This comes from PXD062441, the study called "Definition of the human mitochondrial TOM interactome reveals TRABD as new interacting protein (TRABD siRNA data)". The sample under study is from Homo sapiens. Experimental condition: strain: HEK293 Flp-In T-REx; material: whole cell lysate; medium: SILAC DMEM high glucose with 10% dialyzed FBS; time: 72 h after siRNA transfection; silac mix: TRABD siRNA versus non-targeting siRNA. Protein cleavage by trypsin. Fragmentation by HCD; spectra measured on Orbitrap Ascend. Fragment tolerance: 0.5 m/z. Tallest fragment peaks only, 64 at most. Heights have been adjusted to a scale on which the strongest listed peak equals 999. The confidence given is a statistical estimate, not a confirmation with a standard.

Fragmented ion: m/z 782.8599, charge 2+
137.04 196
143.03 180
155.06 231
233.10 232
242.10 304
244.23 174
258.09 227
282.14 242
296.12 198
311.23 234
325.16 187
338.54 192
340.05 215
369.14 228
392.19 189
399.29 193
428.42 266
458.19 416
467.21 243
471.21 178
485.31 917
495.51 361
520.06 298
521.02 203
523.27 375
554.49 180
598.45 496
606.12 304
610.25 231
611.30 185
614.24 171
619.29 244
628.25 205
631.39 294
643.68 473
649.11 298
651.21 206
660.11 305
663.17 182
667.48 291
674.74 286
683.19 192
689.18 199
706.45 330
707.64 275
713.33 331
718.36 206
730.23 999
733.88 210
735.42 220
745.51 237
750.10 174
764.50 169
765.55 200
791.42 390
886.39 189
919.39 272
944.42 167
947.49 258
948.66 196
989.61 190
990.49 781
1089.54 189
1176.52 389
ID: LFQSVAQC[Carbamidomethyl]C[Carbamidomethyl]MGQK[Label:13C(6)15N(2)] (99%)
Formula: C58[13C]6H105N17[15N]2O20S3
Theoretical neutral mass: 1563.7087 Da
Cleavages seen: 8 of 12
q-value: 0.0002
From protein: CCR4-NOT transcription complex subunit 1 (CNOT1, A5YKK6)
Residues whose order the peaks leave open: L1-Q3, M10-Q12
Ions assigned: 155.06 -> y1, 471.21 -> y4, 631.39 -> y5, 791.42 -> y6, 919.39 -> y7, 990.49 -> y8, 1089.54 -> y9, 1176.52 -> y10